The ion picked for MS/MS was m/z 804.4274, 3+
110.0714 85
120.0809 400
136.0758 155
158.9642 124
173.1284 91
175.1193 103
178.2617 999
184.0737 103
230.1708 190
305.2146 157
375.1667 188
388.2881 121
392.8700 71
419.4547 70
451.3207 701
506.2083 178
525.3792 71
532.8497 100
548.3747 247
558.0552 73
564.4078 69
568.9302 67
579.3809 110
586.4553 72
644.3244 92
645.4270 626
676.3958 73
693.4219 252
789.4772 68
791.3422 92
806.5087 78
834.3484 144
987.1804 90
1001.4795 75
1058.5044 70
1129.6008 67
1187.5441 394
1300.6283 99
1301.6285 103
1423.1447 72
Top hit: YVLHMIEDGEIFASINQK[TMTpro] 99%
Modifications: a TMTpro tag on K18; Chemical formula: C103[13C]7H172N24[15N]2O32S; Calculated monoisotopic mass: 2410.2527 Da; Precursor error: +3.2 ppm; Matched intensity: 42%; Protein match: COP9 signalosome complex subunit 3 (Cops3, O88543); Organism: Mus musculus
Marked peaks: {"451.3207": "y1", "579.3809": "y2", "693.4219": "y3", "806.5087": "y4", "644.3244": "b5", "1001.4795": "b8", "1058.5044": "b9", "1187.5441": "b10", "1300.6283": "b11", "676.3958": "y3-NH3", "789.4772": "y4-NH3", "110.0714": "H immonium", "120.0809": "F immonium", "136.0758": "Y immonium", "305.2146": "whole tag", "1301.6285": "b11 M+1"}

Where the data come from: The material is from Mus musculus. Experimental condition: material: heart. Protease for the digest: trypsin. Instrument: Orbitrap Fusion Lumos; fragmentation: HCD.